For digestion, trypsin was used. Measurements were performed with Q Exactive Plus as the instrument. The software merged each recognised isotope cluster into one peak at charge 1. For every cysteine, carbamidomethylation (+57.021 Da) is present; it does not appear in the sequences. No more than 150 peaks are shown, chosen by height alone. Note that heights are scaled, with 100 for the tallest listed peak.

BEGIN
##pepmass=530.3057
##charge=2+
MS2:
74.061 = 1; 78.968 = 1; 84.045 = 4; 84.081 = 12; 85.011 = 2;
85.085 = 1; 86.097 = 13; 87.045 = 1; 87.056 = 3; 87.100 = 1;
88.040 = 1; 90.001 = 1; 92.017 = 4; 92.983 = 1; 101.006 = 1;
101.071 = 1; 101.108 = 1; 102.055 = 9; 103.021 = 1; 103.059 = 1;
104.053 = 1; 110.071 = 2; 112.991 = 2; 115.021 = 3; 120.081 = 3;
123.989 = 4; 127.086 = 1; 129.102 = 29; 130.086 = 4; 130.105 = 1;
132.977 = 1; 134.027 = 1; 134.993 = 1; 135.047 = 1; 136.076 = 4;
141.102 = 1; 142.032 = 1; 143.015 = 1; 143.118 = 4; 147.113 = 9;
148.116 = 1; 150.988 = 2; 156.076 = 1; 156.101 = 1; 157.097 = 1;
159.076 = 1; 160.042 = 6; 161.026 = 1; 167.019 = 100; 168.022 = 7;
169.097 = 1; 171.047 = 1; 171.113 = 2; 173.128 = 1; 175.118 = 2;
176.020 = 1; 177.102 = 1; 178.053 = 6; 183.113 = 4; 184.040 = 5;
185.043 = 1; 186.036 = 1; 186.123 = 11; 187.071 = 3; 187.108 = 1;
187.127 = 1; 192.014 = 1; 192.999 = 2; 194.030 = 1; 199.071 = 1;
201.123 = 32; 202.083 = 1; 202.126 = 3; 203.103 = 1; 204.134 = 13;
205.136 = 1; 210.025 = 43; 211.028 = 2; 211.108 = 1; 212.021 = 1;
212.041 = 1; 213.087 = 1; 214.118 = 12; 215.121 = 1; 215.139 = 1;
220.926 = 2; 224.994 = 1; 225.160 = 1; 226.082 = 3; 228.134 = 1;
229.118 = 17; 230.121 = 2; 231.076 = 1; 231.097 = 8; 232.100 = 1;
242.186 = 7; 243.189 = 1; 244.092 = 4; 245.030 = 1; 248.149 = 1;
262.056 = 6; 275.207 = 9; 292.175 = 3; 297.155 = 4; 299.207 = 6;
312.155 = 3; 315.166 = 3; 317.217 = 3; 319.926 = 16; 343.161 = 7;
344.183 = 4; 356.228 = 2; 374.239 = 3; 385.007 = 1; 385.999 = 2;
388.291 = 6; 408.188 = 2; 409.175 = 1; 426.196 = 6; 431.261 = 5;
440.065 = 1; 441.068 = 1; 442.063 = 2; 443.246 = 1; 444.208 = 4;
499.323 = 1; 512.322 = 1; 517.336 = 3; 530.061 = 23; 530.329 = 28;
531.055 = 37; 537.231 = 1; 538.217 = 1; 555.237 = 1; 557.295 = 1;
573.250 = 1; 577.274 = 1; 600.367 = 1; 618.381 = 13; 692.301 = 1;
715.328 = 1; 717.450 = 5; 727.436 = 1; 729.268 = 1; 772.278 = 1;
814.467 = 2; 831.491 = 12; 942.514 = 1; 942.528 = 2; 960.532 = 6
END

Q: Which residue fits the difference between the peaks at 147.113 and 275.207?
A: Peak-to-peak difference 128.094; matches lysine (K), residue mass 128.095.

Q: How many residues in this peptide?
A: 9 residues in total.

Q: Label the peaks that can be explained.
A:
- 147.113: y1+
- 275.207: y2+
- 388.291: y3+
- 517.336: y4+
- 618.381: y5+
- 717.450: y6+
- 831.491: y7+
- 960.532: y8+
- 229.118: b2+
- 343.161: b3+
- 129.102: y1-H2O+
- 130.086: y1-NH3+
- 499.323: y4-H2O+
- 600.367: y5-H2O+
- 814.467: y7-NH3+
- 942.528: y8-H2O+
- 211.108: b2-H2O+
- 201.123: a2+
- 315.166: a3+
- 344.183: TEL internal
- 443.246: VTEL internal
- 444.208: ENVT internal
- 74.061: immonium T
- 84.045: immonium E-H2O
- 84.081: immonium K-NH3
- 86.097: immonium L/I
- 87.056: immonium N
- 101.108: immonium K
- 102.055: immonium E
- 85.085: immonium K-NH3 13C
- 87.100: immonium L/I 13C
- 103.059: immonium E 13C
- 130.105: y1-H2O+ 13C
- 148.116: y1+ 13C
- 202.126: a2+ 13C
- 230.121: b2+ 13C

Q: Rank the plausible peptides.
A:
1. VENVTELKK	99%

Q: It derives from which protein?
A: Glycogen phosphorylase, muscle form (PYGM, P11217), residues 22 to 30 (other genes whose proteins hold it: 1).

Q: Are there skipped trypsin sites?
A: The peptide has 1, after K8.

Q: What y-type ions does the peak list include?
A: y1, y2, y3, y4, y5, y6, y7 and y8.

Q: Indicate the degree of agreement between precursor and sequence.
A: With a calculated m/z of 530.3059, the error comes to -0.3 ppm.